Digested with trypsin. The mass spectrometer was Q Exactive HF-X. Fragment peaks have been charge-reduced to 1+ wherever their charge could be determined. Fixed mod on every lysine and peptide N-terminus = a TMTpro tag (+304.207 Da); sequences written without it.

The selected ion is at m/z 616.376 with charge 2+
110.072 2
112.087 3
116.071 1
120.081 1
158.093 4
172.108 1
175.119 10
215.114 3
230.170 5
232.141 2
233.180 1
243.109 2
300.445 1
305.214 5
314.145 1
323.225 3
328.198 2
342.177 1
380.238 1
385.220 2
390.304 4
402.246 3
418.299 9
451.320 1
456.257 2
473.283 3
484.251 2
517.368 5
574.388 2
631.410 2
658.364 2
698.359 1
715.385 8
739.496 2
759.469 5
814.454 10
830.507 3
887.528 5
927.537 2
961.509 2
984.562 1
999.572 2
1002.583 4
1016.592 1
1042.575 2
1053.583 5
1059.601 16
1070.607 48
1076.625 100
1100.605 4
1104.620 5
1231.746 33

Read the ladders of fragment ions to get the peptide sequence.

For the precursor at m/z 616.376 in charge state 2+, the neutral mass is 1230.737 Da.

y ions in order from the C-terminus, measured from water plus a proton (19.018):
y1 175.119: +156.101 = R
y2 232.141: +57.022 = G
y4 402.246: +170.105 = possibly A + V, or G + L/I
y5 473.283: +71.037 = A
y7 658.364: +185.081 = possibly A + N, or G + Q
y8 715.385: +57.021 = G
y9 814.454: +99.069 = V
Remainder from the last y ion to MH+: 417.29 = L/I with the terminal +304.21

Beginning at a proton (1.007), read the b ions from the N-terminus:
b1 418.299: +417.292 = L/I with the terminal +304.21
b2 517.368: +99.069 = V
b3 574.388: +57.020 = G
b4 631.410: +57.022 = G
b5 759.469: +128.059 = Q
b6 830.507: +71.038 = A
b7 887.528: +57.021 = G
From the final b ion to the full peptide (MH+, water subtracted): 326.21 = an unread stretch

Joining the ladders at b 887.528 and y 232.141: 113.08 = L/I

Result: LVGGQAGLGR, 1230.737 Da (calculated). Caveat: nothing in these steps tells L from I.

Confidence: almost certain, 99%
Interpreted peaks: [(1231.746, "p"), (175.119, "y(1)"), (814.454, "y(9)"), (418.299, "b(1)"), (715.385, "y(8)"), (517.368, "b(2)"), (887.528, "b(7)"), (305.214, "tag ion"), (759.469, "b(5)"), (390.304, "a(1)"), (158.093, "y(1)-NH3"), (215.114, "y(2)-NH3"), (830.507, "b(6)"), (112.087, "Imm-R-NH3"), (473.283, "y(5)"), (402.246, "y(4)"), (243.109, "int GGQ"), (456.257, "y(5)-NH3"), (385.220, "y(4)-NH3"), (631.410, "b(4)"), (232.141, "y(2)"), (658.364, "y(7)"), (328.198, "y(3)-NH3"), (574.388, "b(3)"), (698.359, "y(8)-NH3"), (342.177, "int VGGQ"), (314.145, "int GGQA")]